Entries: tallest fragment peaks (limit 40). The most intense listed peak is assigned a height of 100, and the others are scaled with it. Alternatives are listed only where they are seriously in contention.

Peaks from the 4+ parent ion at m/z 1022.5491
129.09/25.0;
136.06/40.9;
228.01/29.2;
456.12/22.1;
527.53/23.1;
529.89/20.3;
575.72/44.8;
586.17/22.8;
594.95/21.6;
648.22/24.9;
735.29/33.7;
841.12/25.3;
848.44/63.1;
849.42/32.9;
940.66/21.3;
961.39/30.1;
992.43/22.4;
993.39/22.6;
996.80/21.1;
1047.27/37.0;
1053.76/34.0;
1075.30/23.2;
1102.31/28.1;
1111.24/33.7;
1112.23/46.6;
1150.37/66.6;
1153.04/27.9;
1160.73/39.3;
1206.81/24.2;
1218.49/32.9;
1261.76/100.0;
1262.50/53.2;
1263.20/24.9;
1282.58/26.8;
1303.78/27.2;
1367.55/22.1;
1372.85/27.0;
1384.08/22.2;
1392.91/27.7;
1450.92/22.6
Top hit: ANHADILLLNLDYVSDVEVINERTQTPPPLASLNITK
Confidence: 90%
Modified residues: none; Share of listed intensity explained: 62%; Cleavages seen: 13 of 36; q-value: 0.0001; Precursor neutral mass: 4086.167 Da
Explained peaks: 1261.76 y23 2+, 1150.37 y11, 848.44 b8, 575.72 y11 2+, 136.06 Imm-Y, 1160.73 y21 2+, 1053.76 y10, 1111.24 y20 2+, 735.29 b7, 849.42 b8 iso1, 1218.49 y22 2+, 961.39 b9, 1102.31 y20-H2O 2+, 1153.04 b21-NH3 2+ or b21-H2O 2+, 1392.91 y25 2+, 1303.78 b12, 129.09 y1-H2O, 527.53 y10 2+, 1384.08 y25-H2O 2+ or y25-NH3 2+, 594.95 b11 2+, 940.66 y17 2+, 996.80 y18 2+

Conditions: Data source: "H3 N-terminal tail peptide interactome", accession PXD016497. The specimen is from Xenopus laevis. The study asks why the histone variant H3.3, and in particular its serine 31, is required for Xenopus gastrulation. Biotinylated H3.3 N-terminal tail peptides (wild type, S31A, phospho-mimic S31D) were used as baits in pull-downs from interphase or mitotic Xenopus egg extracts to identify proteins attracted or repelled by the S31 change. Experimental condition: material: egg extract; extract: biotinylated H3.3 N-terminal tail peptide pull-down, streptavidin beads. Proteolytic enzyme: trypsin. Fragmentation: HCD; instrument: Orbitrap Fusion. MS2 resolution: low (0.5 m/z tolerance).